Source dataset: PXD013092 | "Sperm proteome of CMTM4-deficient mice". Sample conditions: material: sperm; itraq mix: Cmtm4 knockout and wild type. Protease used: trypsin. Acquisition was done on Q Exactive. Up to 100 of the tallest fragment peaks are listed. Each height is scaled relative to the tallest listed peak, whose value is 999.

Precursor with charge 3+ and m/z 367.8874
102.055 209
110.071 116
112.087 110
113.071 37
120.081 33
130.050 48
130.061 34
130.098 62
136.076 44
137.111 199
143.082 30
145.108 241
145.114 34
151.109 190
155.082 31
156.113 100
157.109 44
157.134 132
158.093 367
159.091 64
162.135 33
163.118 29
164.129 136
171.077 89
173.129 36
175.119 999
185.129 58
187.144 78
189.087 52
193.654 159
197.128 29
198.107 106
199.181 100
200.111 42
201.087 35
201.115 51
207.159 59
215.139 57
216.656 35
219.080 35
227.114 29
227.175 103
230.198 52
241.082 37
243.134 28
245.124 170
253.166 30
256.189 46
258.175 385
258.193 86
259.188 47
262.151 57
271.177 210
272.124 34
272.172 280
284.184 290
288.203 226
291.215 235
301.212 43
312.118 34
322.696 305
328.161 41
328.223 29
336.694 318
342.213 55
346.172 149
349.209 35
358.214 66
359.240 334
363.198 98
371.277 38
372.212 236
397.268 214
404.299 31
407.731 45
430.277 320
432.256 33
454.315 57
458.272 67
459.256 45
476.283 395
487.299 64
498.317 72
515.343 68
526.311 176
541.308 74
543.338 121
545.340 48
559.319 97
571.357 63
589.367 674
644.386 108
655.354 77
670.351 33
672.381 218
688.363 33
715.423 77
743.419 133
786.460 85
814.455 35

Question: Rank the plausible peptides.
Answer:
  [iTRAQ4plex]-RLEEAALR, 99%

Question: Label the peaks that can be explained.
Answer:
- E immonium, 102.055
- R-NH3 immonium, 112.087
- int AA, 143.082
- cleaved tag, 145.108
- b1^2+, 151.109
- y1-H2O, 157.109
- int AL-CO, 157.134
- y1-NH3, 158.093
- y1, 175.119
- int AL, 185.129
- int EA, 201.087
- int LE-CO, 215.139
- int LE, 243.134
- y2-NH3, 271.177
- int EAA, 272.124
- b3^2+, 272.172
- y2, 288.203
- b1, 301.212
- b4^2+, 336.694
- y3-NH3, 342.213
- y3, 359.240
- b5^2+, 372.212
- b2-NH3, 397.268
- b6^2+, 407.731
- y4, 430.277
- a3, 515.343
- b3-NH3, 526.311
- y5-H2O, 541.308
- b3, 543.338
- y5, 559.319
- a4, 644.386
- b4-NH3, 655.354
- y6-H2O, 670.351
- b4, 672.381
- y6, 688.363
- a5, 715.423
- b5, 743.419
- a6, 786.460
- b6, 814.455

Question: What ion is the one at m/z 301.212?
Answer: That peak, m/z 301.212, is b1: the first residue (R), charge 1+.

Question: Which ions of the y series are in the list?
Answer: y1, y2, y3, y4, y5 and y6.

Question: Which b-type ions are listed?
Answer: b1, b3, b4, b5 and b6.

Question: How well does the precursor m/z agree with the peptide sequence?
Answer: Error in ppm: -1.8 (calculated m/z 367.8881).